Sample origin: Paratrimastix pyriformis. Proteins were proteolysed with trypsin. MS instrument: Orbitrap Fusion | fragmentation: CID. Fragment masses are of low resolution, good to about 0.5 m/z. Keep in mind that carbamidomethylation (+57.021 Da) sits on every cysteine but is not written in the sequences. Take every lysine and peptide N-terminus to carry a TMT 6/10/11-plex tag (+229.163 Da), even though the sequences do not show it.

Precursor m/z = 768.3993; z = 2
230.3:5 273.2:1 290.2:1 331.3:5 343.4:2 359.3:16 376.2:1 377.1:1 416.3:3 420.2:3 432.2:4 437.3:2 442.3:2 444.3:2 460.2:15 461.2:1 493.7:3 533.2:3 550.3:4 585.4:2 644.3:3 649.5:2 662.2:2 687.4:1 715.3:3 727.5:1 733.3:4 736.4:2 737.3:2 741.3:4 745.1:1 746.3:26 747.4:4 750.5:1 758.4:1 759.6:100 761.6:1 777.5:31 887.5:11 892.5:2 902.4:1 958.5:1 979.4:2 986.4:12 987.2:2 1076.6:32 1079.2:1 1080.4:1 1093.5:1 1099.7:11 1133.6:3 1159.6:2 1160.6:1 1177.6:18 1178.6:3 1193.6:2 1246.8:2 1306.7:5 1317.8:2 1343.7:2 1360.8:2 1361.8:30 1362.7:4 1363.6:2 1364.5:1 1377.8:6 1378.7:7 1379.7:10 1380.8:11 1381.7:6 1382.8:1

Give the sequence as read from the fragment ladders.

Taking the precursor at m/z 768.3993 with its charge of 2+, we get a neutral mass of 1534.784 Da.

In the y series, reading runs from the C-terminus and begins at water plus a proton (19.018):
y2 290.2: +271.2 = perhaps D + R (order unknown)
y3 437.3: +147.1 = F
y4 550.3: +113.0 = L/I
y6 777.5: +227.2 = perhaps A + R, or L/I + N, or Q + V (order unknown)
y7 892.5: +115.0 = D
y9 1076.6: +184.1 = perhaps A + L/I, or P + S (order unknown)
y10 1177.6: +101.0 = T
Going from the last y ion to the whole peptide (MH+): 358.2 = E with the terminal +229.16

In the b series, reading runs from the N-terminus and begins at a proton (1.007):
b1 359.3: +358.3 = E with the terminal +229.16
b2 460.2: +100.9 = T
b4 644.3: +184.1 = perhaps A + L/I, or P + S (order unknown)
b6 887.5: +243.2 = perhaps D + Q, or E + N, or G + W, or R + S (order unknown)
b7 986.4: +98.9 = V
b8 1099.7: +113.3 = L/I
b9 1246.8: +147.1 = F
b10 1361.8: +115.0 = D
Whole peptide (MH+, less water) minus the last b ion: 156.0 = R

Between the cleavages of b 887.5 and y 777.5, by the precursor mass: 128.2 = Q

These steps get as far as ET{184.1}DQVLFDR, leaving the gaps open. Each L may be isoleucine.

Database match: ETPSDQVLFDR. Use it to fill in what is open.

Gap 184.1 -> PS (184.085)
The peptide's calculated mass is 1534.783 Da.

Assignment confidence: confident, 99%
Annotated peaks: 759.6 = parent-18^2+; 1076.6 = y9; 777.5 = y6; 1361.8 = b10; 1177.6 = y10; 359.3 = b1; 460.2 = b2; 986.4 = b7; 1099.7 = b8; 887.5 = b6; 331.3 = a1; 432.2 = a2; 1362.7 = b10 M+1; 550.3 = y4; 741.3 = b5-18; 420.2 = y3-17; 644.3 = b4; 1178.6 = y10 M+1; 1246.8 = b9; 892.5 = y7; 437.3 = y3; 442.3 = b2-18; 1159.6 = y10-18; 461.2 = b2 M+1; 290.2 = y2